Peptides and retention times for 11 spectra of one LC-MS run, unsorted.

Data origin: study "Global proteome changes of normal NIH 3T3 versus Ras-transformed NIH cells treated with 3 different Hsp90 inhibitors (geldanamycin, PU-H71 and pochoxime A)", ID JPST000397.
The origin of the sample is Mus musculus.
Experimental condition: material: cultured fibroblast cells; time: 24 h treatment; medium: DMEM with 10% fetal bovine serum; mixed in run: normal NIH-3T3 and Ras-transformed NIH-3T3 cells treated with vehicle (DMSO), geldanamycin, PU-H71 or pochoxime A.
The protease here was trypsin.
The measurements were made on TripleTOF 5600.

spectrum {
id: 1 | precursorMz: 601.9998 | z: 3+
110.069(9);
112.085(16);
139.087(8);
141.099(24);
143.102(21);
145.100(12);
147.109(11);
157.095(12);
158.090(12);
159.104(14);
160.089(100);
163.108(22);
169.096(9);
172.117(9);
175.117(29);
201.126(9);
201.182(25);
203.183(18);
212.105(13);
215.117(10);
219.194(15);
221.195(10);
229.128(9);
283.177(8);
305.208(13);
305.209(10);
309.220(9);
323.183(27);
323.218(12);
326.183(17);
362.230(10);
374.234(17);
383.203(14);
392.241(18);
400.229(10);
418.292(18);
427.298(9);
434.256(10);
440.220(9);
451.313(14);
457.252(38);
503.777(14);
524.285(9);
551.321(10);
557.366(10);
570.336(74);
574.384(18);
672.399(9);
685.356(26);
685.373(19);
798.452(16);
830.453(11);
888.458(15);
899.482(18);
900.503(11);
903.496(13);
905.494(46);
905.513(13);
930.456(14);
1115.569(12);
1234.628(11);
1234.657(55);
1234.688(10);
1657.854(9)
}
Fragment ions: 175.117 y1, 400.229 y4, 457.252 y5, 229.128 y5^2, 570.336 y6, 685.356 y7, 798.452 y8, 899.482 y9, 1115.569 y11, 418.292 b1, 905.494 b5, 503.777 b6^2, 1234.657 b8, 158.090 y1-17, 326.183 y3-17, 383.203 y4-17, 440.220 y5-17, 557.366 b2-17, 672.399 b3-17, 888.458 b5-17, 551.321 b7-18^2, 169.096 internal-PA, 112.085 immonium R-17, 305.209 whole tag
ID: [+304.2054]-LRDTDTLDLGGPAR
Assignment confidence: very high, 99%
Lower-ranked matches: none
RT: 26.5 min

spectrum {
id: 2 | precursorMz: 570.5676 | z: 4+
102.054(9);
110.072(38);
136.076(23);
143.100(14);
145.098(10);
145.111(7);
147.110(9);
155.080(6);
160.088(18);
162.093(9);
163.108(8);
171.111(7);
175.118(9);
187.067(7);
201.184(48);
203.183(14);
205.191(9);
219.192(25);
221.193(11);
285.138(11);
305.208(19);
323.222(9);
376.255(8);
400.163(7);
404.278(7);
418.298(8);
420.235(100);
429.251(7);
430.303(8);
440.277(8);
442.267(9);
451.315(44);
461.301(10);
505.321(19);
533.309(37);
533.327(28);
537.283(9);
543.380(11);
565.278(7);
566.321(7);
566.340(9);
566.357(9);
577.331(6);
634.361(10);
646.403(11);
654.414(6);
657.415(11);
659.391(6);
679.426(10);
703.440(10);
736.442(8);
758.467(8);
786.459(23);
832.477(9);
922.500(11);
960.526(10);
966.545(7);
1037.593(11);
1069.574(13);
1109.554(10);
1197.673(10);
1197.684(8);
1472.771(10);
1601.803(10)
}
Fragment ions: 451.315 y1, 922.500 y5, 1069.574 y6, 420.235 b1, 533.327 b2, 646.403 b3, 703.440 b4, 832.477 b5, 960.526 b7, 1472.771 b11, 1601.803 b12, 505.321 a2, 566.321 parent-17^4, 400.163 internal-HFD, 102.054 immonium E, 110.072 immonium H
ID: [+304.2054]-DILGEAGLHFDELNK[+304.2054]
Assignment confidence: very high, 99%
Lower-ranked matches: none
RT: 41.0 min

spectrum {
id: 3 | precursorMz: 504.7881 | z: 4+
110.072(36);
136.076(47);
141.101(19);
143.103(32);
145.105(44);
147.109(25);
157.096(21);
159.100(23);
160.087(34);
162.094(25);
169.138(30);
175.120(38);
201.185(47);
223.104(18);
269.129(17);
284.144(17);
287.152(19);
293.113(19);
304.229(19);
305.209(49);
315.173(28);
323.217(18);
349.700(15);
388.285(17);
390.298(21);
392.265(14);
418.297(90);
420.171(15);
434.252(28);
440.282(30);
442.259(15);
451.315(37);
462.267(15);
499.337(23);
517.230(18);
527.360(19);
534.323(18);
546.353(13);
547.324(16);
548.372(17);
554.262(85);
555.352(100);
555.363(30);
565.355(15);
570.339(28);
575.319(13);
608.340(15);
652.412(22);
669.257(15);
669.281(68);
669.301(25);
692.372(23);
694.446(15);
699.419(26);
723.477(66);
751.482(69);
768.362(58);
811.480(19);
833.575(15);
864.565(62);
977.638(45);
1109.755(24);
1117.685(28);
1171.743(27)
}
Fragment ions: 175.120 y1, 554.262 y4, 669.281 y5, 768.362 y6, 418.297 b1, 555.352 b2, 652.412 b3, 751.482 b4, 864.565 b5, 977.638 b6, 1117.685 b8-18, 390.298 a1, 527.360 a2, 293.113 internal-YE, 110.072 immonium H, 136.076 immonium Y
ID: [+304.2054]-LHPVILASIVDSYER
Assignment confidence: very high, 99%
Lower-ranked matches: none
RT: 43.9 min

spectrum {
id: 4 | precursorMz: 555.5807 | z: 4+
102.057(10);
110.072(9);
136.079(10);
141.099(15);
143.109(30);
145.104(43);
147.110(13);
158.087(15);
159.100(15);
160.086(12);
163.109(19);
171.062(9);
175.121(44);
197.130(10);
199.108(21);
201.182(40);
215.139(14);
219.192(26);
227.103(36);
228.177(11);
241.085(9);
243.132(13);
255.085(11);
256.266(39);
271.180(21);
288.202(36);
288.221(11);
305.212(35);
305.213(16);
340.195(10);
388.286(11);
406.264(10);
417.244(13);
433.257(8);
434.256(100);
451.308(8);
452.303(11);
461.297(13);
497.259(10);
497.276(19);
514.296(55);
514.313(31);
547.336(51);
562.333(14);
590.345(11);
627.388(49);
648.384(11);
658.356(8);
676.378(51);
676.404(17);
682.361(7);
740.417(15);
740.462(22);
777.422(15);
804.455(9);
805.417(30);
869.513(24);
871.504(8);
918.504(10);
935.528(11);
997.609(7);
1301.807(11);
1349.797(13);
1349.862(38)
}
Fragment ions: 175.121 y1, 288.202 y2, 417.244 y3, 514.296 y4, 627.388 y5, 740.462 y6, 869.513 y7, 1301.807 y8, 434.256 b1, 547.336 b2, 676.378 b3, 805.417 b4, 918.504 b5, 740.417 b7^2, 271.180 y2-17, 497.276 y4-17, 406.264 a1, 648.384 a3, 777.422 a4, 199.108 internal-PE-28, 215.139 internal-IE-28, 227.103 internal-PE, 243.132 internal-IE, 305.212 whole tag
ID: [+304.2054]-EIEELK[+304.2054]ELLPEIR
Assignment confidence: very high, 99%
Lower-ranked matches: none
RT: 48.6 min

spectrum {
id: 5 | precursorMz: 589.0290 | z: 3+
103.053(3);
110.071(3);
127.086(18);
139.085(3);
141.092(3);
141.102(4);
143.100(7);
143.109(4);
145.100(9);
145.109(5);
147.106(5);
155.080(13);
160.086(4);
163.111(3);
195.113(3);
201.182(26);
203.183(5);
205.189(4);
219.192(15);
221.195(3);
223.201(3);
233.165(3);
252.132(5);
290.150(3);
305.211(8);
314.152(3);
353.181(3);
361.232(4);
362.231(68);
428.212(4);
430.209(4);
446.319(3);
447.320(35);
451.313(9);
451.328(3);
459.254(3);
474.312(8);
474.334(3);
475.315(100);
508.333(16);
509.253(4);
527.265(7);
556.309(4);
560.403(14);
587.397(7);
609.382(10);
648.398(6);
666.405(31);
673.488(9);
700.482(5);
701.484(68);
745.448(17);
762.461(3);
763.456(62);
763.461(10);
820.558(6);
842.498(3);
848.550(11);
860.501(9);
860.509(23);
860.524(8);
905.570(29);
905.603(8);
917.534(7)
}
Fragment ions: 451.313 y1, 508.333 y2, 609.382 y3, 666.405 y4, 763.461 y5, 860.509 y6, 917.534 y7, 362.231 b1, 475.315 b2, 701.484 b4, 848.550 b5, 905.570 b6, 648.398 y4-18, 745.448 y5-18, 842.498 y6-18, 447.320 a2, 560.403 a3, 673.488 a4, 820.558 a5, 127.086 internal-GP-28, 155.080 internal-GP, 195.113 internal-PP, 252.132 internal-GPP, 353.181 internal-PPGT, 305.211 whole tag
ID: [+304.2054]-GILLFGPPGTGK[+304.2054]
Assignment confidence: very high, 99%
Lower-ranked matches: none
RT: 39.6 min

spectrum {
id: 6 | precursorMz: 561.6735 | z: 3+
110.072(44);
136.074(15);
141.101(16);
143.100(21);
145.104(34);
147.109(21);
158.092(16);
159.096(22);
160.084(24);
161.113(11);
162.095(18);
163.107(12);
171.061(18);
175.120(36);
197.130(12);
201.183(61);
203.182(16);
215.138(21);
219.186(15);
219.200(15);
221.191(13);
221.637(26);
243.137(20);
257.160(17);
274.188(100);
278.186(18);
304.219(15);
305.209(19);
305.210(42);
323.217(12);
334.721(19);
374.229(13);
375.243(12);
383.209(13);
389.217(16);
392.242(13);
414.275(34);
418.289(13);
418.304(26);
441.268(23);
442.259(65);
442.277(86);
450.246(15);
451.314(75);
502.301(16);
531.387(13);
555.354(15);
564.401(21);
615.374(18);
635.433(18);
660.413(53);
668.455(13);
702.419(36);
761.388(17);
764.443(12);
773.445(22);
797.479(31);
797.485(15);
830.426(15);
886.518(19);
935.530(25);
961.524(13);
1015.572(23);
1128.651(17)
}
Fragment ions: 175.120 y1, 274.188 y2, 389.217 y3, 502.301 y4, 615.374 y5, 702.419 y6, 773.445 y7, 886.518 y8, 1015.572 y9, 1128.651 y10, 442.277 b1, 221.637 b1^2, 555.354 b2, 278.186 b2^2, 334.721 b3^2, 797.485 b4, 158.092 y1-17, 257.160 y2-17, 243.137 y4-17^2, 414.275 a1, 441.268 internal-ILDV, 110.072 immonium H, 305.210 whole tag
ID: [+304.2054]-HILELASILDVR
Assignment confidence: very high, 99%
Lower-ranked matches: none
RT: 46.7 min

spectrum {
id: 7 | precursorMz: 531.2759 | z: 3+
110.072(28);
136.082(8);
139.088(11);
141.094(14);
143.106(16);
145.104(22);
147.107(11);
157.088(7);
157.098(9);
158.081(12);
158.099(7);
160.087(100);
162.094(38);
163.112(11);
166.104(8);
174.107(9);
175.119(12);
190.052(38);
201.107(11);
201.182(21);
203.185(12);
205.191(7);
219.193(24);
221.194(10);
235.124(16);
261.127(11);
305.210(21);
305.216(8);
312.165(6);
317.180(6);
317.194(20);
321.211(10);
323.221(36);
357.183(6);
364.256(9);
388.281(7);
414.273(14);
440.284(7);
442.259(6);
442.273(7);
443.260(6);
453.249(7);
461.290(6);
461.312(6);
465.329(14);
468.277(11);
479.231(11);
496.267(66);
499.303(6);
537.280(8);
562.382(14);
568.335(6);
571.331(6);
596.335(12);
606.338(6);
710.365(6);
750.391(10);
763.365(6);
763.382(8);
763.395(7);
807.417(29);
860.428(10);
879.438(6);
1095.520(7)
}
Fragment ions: 175.119 y1, 496.267 y4, 710.365 y6, 807.417 y7, 190.052 b1, 110.072 immonium H, 305.216 whole tag
ID: [+42.0106]-M[+15.9949]YK[+304.2054]PVDPHSR
Assignment confidence: very high, 98%
Lower-ranked matches: none
RT: 13.4 min

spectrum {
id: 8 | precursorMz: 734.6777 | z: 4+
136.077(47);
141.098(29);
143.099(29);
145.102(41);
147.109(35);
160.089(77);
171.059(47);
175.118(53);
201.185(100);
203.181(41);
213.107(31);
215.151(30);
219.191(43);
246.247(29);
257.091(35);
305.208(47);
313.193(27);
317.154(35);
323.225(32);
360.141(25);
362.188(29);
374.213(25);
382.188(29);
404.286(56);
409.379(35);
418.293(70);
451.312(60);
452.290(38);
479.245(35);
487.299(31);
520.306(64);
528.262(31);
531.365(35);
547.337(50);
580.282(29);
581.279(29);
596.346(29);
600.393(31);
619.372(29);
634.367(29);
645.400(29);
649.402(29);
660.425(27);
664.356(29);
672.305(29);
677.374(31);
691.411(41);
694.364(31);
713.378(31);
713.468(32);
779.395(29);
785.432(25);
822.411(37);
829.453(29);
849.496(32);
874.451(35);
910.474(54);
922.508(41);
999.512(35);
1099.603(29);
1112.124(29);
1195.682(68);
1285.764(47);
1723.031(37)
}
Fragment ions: 175.118 y1, 374.213 y3, 487.299 y4, 600.393 y5, 713.468 y6, 1099.603 y10, 664.356 y12^2, 520.306 b2, 619.372 b3, 1285.764 b6, 1112.124 b15^2, 1195.682 y11-17
ID: [+304.2054]-SQVFSK[+304.2054]PILDLGAEELILQAR
Assignment confidence: very high, 99%
Lower-ranked matches: none
RT: 49.1 min

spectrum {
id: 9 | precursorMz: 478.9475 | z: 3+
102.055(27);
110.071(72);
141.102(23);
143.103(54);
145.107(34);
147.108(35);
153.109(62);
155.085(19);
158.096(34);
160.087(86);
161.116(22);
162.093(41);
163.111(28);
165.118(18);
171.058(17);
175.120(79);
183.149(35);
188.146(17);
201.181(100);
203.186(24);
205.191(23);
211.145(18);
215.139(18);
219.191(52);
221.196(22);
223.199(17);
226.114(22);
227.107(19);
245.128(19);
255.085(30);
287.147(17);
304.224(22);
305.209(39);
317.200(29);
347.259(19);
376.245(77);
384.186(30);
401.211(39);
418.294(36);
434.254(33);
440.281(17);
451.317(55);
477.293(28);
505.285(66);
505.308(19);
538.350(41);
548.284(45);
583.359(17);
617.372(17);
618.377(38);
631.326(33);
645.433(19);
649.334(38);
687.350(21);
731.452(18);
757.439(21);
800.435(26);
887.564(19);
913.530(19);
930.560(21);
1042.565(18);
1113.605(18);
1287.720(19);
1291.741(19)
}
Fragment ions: 175.120 y1, 401.211 y3, 548.284 y4, 930.560 y7, 376.245 b1, 505.285 b2, 618.377 b3, 731.452 b4, 887.564 b5, 384.186 y3-17, 687.350 y5-17, 800.435 y6-17, 913.530 y7-17, 1042.565 y8-17, 477.293 a2, 102.055 immonium E
ID: [+304.2054]-AELLRFPER
Assignment confidence: very high, 99%
Lower-ranked matches: none
RT: 32.9 min

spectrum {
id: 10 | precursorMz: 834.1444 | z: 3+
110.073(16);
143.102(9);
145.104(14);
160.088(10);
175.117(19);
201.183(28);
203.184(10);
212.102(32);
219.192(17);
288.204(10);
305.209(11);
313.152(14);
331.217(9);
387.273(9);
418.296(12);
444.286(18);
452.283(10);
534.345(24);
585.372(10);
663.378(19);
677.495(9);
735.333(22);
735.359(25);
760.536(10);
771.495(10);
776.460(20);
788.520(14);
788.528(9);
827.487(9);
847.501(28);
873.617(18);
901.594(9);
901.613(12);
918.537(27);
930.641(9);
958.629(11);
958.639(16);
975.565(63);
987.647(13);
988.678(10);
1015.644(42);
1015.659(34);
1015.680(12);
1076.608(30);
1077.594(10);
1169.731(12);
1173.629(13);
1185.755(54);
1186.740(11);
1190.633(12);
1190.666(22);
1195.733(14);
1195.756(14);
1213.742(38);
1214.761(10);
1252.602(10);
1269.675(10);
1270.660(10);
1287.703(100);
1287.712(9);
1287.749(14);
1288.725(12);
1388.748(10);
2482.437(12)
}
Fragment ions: 175.117 y1, 288.204 y2, 387.273 y3, 534.345 y4, 663.378 y5, 776.460 y6, 847.501 y7, 918.537 y8, 975.565 y9, 1076.608 y10, 1190.666 y11, 1287.703 y12, 1388.748 y13, 788.528 b4, 901.613 b5, 958.639 b6, 1015.659 b7, 1213.742 b9, 827.487 b14^2, 1173.629 y11-17, 1269.675 y12-18, 1270.660 y12-17, 771.495 b4-17, 1195.756 b9-18, 760.536 a4, 873.617 a5, 930.641 a6, 1185.755 a9, 212.102 internal-PN, 313.152 internal-TPN
ID: [+304.2054]-RLTLLGGPTPNTGAALEFVLR
Assignment confidence: high, 90%
Lower-ranked matches: none
RT: 46.8 min

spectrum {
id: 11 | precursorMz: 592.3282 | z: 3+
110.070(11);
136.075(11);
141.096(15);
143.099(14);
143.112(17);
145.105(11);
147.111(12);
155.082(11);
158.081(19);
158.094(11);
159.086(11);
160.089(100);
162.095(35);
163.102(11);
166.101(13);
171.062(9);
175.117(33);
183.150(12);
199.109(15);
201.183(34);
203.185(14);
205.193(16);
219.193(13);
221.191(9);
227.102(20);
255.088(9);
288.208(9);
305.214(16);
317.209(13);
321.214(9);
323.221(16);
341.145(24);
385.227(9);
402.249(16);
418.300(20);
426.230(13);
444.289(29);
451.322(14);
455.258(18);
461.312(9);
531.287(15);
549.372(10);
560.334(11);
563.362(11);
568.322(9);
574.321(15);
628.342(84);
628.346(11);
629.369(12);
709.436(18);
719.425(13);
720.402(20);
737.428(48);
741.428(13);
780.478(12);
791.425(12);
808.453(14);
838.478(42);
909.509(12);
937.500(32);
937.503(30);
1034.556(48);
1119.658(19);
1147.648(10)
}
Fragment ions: 175.117 y1, 288.208 y2, 402.249 y3, 531.287 y4, 628.342 y5, 741.428 y6, 838.478 y7, 461.312 b1, 737.428 b3, 808.453 b4, 937.503 b5, 1034.556 b6, 1147.648 b7, 574.321 b7^2, 158.094 y1-17, 385.227 y3-17, 719.425 b3-18, 720.402 b3-17, 791.425 b4-17, 709.436 a3, 909.509 a5, 341.145 internal-PEN, 305.214 whole tag
ID: [+304.2054]-RFEAEPLPENIR
Assignment confidence: very high, 99%
Lower-ranked matches: none
RT: 25.9 min